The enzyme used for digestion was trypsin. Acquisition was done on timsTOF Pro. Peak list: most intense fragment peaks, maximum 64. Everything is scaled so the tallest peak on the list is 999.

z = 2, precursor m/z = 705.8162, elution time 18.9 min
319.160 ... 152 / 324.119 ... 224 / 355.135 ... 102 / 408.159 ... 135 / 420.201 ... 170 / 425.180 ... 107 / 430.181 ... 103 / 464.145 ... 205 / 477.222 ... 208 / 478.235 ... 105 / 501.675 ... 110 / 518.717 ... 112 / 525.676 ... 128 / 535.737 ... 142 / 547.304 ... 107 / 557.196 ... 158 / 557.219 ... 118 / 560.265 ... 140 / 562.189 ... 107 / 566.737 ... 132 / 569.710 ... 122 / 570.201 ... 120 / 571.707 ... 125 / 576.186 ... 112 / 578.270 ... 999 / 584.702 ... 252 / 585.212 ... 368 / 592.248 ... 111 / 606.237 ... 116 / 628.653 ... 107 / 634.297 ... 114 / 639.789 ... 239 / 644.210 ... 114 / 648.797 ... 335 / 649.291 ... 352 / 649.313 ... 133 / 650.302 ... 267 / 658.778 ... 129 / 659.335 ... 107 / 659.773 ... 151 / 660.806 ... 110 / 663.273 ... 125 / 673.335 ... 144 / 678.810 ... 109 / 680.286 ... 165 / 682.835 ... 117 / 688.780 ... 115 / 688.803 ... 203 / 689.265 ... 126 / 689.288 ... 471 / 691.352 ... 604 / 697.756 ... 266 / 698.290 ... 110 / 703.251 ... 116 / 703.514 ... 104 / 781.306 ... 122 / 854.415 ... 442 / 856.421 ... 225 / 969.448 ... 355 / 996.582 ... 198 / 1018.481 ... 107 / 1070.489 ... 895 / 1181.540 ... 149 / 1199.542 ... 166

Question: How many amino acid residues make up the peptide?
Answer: Number of residues: 13.

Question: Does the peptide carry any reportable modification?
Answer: Negative.

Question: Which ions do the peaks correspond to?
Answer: 578.270: y6, 1070.489: y10, 691.352: y7, 854.415: y8, 969.448: y9, 648.797: y12++, 639.789: y12-H2O++, 324.119: b3-NH3, 477.222: y5, 420.201: y4, 1199.542: y11, 319.160: y3, 1181.540: y11-H2O, 673.335: y7-H2O, 560.265: y6-H2O, 557.219: b5, 606.237: int(PETDY), 703.251: b6-NH3

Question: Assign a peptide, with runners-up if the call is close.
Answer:
#1 NPETDYLTGTDGK	confident

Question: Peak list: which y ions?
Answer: y3, y4, y5, y6, y7, y8, y9, y10, y11 and y12.